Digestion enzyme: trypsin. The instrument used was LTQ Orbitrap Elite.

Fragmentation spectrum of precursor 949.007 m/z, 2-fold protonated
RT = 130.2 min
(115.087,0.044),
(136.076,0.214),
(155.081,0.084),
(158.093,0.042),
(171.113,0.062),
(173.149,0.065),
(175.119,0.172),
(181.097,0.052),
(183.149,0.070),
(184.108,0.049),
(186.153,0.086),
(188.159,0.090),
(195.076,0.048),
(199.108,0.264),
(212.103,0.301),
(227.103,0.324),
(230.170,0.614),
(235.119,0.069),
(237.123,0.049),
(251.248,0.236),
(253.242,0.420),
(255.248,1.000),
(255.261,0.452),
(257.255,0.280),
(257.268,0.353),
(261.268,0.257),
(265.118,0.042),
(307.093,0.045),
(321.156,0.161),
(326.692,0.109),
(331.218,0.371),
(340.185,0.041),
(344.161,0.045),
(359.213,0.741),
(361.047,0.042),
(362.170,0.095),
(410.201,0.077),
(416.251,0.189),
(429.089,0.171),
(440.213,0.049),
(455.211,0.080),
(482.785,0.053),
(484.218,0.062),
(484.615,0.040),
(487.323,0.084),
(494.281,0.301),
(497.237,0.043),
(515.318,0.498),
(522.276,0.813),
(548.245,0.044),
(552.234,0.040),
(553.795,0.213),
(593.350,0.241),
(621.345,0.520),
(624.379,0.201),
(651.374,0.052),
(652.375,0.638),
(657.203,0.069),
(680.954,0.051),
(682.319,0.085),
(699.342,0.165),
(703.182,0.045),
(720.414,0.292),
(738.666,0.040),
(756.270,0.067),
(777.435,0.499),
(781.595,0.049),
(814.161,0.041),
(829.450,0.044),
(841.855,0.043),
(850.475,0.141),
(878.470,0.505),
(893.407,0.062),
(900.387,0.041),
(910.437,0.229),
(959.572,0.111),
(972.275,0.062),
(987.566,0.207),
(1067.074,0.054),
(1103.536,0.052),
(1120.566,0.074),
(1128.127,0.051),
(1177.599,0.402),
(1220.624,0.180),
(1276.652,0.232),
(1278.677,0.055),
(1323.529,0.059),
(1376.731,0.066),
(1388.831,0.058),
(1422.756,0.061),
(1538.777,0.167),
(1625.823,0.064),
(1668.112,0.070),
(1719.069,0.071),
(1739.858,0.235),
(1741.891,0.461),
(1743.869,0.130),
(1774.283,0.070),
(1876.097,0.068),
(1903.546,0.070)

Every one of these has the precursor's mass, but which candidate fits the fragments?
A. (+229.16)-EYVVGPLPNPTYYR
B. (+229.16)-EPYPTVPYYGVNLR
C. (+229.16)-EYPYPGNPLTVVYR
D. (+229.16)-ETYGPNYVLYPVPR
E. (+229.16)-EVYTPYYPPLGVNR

Choice A, (+229.16)-EYVVGPLPNPTYYR. Matched b and y ions: 13 for A, 4 for B, 5 for C, 4 for D and 5 for E.

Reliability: secure, 99%
Fragment assignments: {"y1": 175.12, "y5": 699.34, "y7": 910.44, "y9": 1120.57, "y10": 1177.60, "y11": 1276.65, "y13": 1538.78, "b1": 359.21, "b2": 522.28, "b3": 621.35, "b4": 720.41, "b5": 777.44, "b7": 987.57, "y1-NH3": 158.09, "y2-NH3": 321.16, "y3-NH3": 484.22, "y5-NH3": 682.32, "y7-NH3": 893.41, "y9-NH3": 1103.54, "b10-NH3": 1278.68, "a1": 331.22, "a2": 494.28, "a3": 593.35, "a7": 959.57, "internal PTY-H2O": 344.16, "internal PTY": 362.17, "internal PNPT": 410.20, "imm. Y": 136.08, "whole tag": 230.17}